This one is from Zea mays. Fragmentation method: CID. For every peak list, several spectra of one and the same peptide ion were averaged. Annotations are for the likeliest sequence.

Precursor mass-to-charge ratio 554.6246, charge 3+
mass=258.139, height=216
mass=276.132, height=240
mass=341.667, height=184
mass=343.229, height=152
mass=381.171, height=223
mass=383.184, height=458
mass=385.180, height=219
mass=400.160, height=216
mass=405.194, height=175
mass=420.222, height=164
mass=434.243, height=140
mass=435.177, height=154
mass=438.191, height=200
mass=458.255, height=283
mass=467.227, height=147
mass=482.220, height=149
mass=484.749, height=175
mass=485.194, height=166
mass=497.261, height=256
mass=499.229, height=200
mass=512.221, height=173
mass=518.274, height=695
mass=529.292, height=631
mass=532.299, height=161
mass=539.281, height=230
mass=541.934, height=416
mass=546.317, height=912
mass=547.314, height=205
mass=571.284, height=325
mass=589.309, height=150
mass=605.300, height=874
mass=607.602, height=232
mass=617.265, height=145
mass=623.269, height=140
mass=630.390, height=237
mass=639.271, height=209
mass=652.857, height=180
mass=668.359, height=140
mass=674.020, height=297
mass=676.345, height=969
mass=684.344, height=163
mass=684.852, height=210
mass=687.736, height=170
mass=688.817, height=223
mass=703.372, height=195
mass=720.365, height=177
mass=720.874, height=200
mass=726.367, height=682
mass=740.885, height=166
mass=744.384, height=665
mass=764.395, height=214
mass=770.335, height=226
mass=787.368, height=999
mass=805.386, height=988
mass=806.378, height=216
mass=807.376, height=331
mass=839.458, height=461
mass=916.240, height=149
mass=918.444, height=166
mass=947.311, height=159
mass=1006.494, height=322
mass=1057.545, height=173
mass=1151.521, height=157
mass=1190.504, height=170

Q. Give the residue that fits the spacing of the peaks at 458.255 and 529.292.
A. The residue matching the gap of 71.037 is alanine (A), residue mass 71.037.

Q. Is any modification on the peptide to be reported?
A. Modifications to report: none.

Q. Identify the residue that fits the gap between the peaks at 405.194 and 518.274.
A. For a gap of 113.080, the match is leucine or isoleucine (L/I), with residue mass 113.084.

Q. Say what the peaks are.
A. y2-H2O (258.139); b3 (343.229); y3 (405.194); b8-H2O²⁺ (420.222); b4 (458.255); b9-H2O²⁺ (484.749); y4 (518.274); b5 (529.292); y5 (605.300); y6 (676.345); b13-H2O²⁺ (684.852); b7-H2O (726.367); b7 (744.384); y7-H2O (787.368); y7 (805.386); y7 13C (806.378); b8-H2O (839.458); b10 (1057.545)

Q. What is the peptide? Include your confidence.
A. KITDAQSLEASLEEK [very high]

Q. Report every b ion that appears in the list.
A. b3, b4, b5, b7 and b10.

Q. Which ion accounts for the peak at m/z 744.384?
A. The peak at m/z 744.384 comes from b7, that is, the first 7 residues (KITDAQS), charge 1+.

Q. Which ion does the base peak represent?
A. Ion y7-H2O is the peak at m/z 787.368: the last 7 residues (EASLEEK), charge 1+ after loss of water.

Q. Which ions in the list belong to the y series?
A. y3, y4, y5, y6 and y7.